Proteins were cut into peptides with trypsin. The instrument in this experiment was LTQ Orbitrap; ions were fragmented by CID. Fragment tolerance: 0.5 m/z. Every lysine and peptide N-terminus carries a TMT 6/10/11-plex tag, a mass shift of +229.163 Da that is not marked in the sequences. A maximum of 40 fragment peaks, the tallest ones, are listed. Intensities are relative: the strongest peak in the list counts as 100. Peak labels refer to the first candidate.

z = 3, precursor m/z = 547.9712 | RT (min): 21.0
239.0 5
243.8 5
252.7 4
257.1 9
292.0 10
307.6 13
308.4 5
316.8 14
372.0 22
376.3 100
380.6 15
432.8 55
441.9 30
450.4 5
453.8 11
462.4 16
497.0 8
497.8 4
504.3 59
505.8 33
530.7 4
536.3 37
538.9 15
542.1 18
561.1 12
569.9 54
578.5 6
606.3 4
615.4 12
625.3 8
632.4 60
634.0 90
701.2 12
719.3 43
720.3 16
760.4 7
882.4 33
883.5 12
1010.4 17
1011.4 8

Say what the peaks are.
376.3 -> y1 +K, 504.3 -> y2 +Q, 252.7 -> y2^2, 632.4 -> y3 +Q, 760.4 -> y4 +Q, 380.6 -> y4^2, 462.4 -> y5^2 +Y, 719.3 -> b5, 882.4 -> b6 +Y, 441.9 -> b6^2, 569.9 -> b8^2 +QQ, 634.0 -> b9^2 +Q, 615.4 -> y3-NH3, 432.8 -> b6-H2O^2, 316.8 -> y3^2 or b4^2, 505.8 -> y6^2 or b7^2, 561.1 -> b8-H2O^2 or b3, 1010.4 -> b7 or y6, 542.1 -> p-H2O^3, 720.3 -> b5+i, 883.5 -> b6+i

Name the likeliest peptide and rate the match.
* SIMASYQQQK [confident, 99%]